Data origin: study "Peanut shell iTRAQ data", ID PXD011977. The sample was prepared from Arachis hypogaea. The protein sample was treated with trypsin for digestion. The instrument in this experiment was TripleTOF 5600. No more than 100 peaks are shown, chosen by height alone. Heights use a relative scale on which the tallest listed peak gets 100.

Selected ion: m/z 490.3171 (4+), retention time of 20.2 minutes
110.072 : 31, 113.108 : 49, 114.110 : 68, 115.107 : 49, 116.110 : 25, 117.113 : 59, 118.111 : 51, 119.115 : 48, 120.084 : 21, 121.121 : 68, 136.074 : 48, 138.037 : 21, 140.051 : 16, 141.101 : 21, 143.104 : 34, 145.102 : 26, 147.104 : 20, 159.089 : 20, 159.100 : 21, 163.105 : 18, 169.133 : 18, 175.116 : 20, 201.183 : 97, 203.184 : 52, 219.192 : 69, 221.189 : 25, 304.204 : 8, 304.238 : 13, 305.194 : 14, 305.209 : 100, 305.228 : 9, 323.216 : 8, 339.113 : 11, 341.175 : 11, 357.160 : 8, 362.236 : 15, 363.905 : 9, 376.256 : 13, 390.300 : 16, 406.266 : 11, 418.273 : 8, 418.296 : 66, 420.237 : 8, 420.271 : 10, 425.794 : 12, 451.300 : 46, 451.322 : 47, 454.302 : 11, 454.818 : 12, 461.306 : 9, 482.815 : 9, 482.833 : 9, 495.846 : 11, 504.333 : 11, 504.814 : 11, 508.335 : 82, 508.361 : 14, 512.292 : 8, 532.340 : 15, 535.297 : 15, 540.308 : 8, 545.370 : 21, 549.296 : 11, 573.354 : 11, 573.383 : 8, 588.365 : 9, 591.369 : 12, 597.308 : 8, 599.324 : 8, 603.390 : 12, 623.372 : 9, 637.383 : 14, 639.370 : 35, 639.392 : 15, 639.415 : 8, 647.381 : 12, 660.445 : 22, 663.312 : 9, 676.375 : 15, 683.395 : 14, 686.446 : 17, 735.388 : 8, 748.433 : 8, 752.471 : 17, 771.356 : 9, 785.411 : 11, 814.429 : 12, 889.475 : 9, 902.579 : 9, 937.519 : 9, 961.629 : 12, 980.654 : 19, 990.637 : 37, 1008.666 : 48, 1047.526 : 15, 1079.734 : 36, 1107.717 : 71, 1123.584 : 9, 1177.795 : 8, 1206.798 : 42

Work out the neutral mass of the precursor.
1957.239 Da. Working: subtract the proton mass 1.00728 from the m/z, then multiply by 4.

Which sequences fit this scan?
(+304.21)-IK(+304.21)GTVVLMGK(+304.21) (very high)

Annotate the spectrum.
305.209  whole tag
508.335  y2+
1107.717  b5+
114.110  tag reporter
121.121  tag reporter
418.296  b1+
117.113  tag reporter
118.111  tag reporter
113.108  tag reporter
115.107  tag reporter
1008.666  b4+
119.115  tag reporter
451.322  y1+
1206.798  b6+
990.637  b4-H2O+
1079.734  a5+
639.370  y3+
116.110  tag reporter
660.445  b7++
545.370  b5-H2O++
752.471  y4+
390.300  a1+
591.369  internal K(+304.21)GT
425.794  b2++
495.846  b4-H2O++
454.302  b3++

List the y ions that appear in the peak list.
y1, y2, y3 and y4.